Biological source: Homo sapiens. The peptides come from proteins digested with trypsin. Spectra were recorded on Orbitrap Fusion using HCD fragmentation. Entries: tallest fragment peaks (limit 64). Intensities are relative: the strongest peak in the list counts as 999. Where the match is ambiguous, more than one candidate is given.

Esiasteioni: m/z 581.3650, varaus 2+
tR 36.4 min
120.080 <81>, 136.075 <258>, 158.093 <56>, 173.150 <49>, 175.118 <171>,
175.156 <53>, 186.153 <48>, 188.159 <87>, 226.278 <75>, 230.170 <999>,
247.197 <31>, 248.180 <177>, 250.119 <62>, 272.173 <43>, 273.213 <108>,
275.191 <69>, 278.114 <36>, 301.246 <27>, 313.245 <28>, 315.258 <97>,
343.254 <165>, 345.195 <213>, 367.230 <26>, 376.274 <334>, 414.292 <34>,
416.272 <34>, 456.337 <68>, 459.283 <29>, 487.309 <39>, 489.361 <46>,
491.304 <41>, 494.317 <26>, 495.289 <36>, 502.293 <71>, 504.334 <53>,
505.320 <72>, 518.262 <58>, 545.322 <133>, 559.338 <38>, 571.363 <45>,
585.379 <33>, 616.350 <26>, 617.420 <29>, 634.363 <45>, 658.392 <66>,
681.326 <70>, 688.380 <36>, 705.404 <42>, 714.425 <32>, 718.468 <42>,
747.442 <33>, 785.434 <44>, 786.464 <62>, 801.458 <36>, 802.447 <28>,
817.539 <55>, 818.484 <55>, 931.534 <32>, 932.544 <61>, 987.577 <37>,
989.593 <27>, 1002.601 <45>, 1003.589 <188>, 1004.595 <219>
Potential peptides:
#1 (+229.16)-DVTGALK(+229.16) 60%
#2 (+229.16)-DSLALGK(+229.16) 35%
The evidence is split between these peptides.
Measured neutral mass: 1160.715 Da
Fragment ions for the leading candidate: intact tag = 230.170, y1+ = 376.274, b1+ = 345.195, b3+ = 545.322, b6+ = 786.464, y6+ = 817.539, y2+ = 489.361, y5+ = 718.468, a2+ = 416.272, y4+ = 617.420